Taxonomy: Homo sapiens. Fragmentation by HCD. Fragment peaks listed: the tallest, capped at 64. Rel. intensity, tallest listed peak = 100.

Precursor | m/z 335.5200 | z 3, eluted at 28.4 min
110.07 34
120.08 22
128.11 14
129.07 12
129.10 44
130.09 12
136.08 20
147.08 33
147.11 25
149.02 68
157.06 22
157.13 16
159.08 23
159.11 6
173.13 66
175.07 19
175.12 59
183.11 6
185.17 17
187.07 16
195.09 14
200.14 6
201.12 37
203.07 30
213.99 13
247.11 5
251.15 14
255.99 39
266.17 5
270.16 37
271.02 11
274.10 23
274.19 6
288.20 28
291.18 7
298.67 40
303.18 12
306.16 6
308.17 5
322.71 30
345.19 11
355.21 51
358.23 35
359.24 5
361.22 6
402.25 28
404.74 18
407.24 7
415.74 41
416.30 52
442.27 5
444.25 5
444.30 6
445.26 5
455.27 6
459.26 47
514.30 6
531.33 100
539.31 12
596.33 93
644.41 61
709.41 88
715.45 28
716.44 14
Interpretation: SSDALDKIR
Assignment confidence: firm
Monoisotopic mass: 1003.5298 Da | Error: +8.3 ppm | Bond coverage: 8 of 8 | Protein: Heat shock protein HSP 90-alpha (HSP90AA1, P07900) | Species: Homo sapiens | Stretches of unproven order: none
Peak identities:
mz,ion
147.08,a2
157.06,b2-18
175.07,b2
175.12,y1
200.14,y3-17(2+)
266.17,y4(2+)
274.10,int(SDA)
288.20,y2
322.71,y5(2+)
358.23,y6(2+)
415.74,y7(2+)
416.30,y3
459.26,y8(2+)
514.30,y4-17
531.33,y4
644.41,y5
715.45,y6